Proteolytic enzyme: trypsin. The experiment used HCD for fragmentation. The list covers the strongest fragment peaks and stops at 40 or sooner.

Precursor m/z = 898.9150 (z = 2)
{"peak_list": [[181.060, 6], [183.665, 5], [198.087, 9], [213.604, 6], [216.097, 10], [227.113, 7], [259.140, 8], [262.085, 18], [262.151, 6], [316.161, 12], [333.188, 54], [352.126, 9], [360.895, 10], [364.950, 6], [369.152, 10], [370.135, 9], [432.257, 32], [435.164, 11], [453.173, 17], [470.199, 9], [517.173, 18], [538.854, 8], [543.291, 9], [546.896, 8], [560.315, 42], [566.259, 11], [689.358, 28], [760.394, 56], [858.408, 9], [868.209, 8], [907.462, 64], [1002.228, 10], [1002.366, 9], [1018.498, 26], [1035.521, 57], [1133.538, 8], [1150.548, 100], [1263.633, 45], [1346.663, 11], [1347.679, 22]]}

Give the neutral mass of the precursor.
1795.815 Da, the result of (m/z minus 1.00728) times 2.

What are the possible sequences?
GGGTNM(ox)LDQFAEQVGTR
Assignment confidence: 0.98

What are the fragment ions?
internal TN-H2O (198.087), internal TN (216.097), y2-NH3 (259.140), internal NM(ox) (262.085), y3-NH3 (316.161), y3 (333.188), b5-H2O (369.152), b5-NH3 (370.135), y4 (432.257), b6-CH4SO (470.199), b6-NH3 (517.173), y5-NH3 (543.291), y5 (560.315), y6 (689.358), y7 (760.394), y8 (907.462), y9-NH3 (1018.498), y9 (1035.521), y10 (1150.548), y11 (1263.633), y12-CH4SO (1346.663)

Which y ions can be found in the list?
y3, y4, y5, y6, y7, y8, y9, y10 and y11.

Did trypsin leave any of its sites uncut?
No.

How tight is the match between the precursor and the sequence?
The calculated m/z equals 898.9152; accordingly, the error equals -0.3 ppm.

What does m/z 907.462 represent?
The peak at m/z 907.462 is assigned to y8, which represents the last 8 residues (FAEQVGTR), charge 1+.